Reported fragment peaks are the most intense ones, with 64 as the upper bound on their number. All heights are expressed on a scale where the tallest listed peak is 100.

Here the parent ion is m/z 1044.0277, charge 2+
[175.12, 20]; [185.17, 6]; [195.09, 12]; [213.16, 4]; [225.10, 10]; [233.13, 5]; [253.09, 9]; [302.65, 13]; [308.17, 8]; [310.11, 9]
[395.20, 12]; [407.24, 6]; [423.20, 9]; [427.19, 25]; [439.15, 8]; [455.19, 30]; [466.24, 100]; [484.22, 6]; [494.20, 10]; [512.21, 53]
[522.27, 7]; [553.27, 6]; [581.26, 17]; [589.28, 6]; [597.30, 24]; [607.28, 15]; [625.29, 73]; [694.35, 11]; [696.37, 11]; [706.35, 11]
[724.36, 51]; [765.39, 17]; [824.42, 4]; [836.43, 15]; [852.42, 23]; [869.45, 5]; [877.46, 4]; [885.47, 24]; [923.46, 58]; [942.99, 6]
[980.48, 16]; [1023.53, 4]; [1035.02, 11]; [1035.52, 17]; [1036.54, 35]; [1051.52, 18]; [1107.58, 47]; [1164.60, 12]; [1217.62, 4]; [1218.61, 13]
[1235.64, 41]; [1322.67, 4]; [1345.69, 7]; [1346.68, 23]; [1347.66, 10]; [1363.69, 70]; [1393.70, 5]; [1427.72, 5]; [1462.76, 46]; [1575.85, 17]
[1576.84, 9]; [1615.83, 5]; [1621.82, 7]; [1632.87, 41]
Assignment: TTDHGLVQQAISAALDAGYR
Confidence: 0.99
Formula: C89H143N27O31; Monoisotopic mass: 2086.0443 Da; Precursor mass error: -1.7 ppm; Share of listed intensity explained: 93%; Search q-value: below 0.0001; Protein match: Aldo keto reductase family 1 member B4 (EmuJ_000523800, A0A068XZU8); Protein positions: 39-58; Organism: Echinococcus multilocularis; Measured neutral mass: 2086.041 Da
Peaks accounted for: {"y4": 466.24, "b6": 625.29, "y13": 1363.69, "y9": 923.46, "b5": 512.21, "b7": 724.36, "y11": 1107.58, "y14": 1462.76, "y12": 1235.64, "y16": 1632.87, "y10": 1036.54, "b4": 455.19, "a4": 427.19, "a6": 597.30, "y17 2+": 885.47, "y13-NH3": 1346.68, "b8": 852.42, "y1": 175.12, "b10": 1051.52, "y15": 1575.85, "parent-NH3 2+": 1035.52, "y5": 581.26, "y7": 765.39, "b9": 980.48, "y8": 836.43, "b6-H2O": 607.28, "y12-NH3": 1218.61, "b11": 1164.60, "y3": 395.20, "int HG": 195.09, "y6": 694.35, "b7-H2O": 706.35, "parent-H2O 2+": 1035.02, "a7": 696.37, "b5-H2O": 494.20, "int DH-CO": 225.10, "int DH": 253.09, "int DHGL": 423.20, "int DHG": 310.11, "int HGL": 308.17, "y13-H2O": 1345.69, "b16": 1621.82, "a5": 484.22, "int LV-CO": 185.17, "y18 2+": 942.99, "int HGLV": 407.24, "b14": 1393.70, "y16-NH3": 1615.83, "b13": 1322.67, "int LV": 213.16, "a8": 824.42, "y12-H2O": 1217.62}

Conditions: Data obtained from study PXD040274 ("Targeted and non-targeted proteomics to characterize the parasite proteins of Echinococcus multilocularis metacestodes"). The specimen is from Echinococcus multilocularis. Sample details: material: metacestode vesicle tissue; method: nanoLC C18, Q Exactive, data-dependent label-free. The digestion used trypsin. Fragmentation = HCD.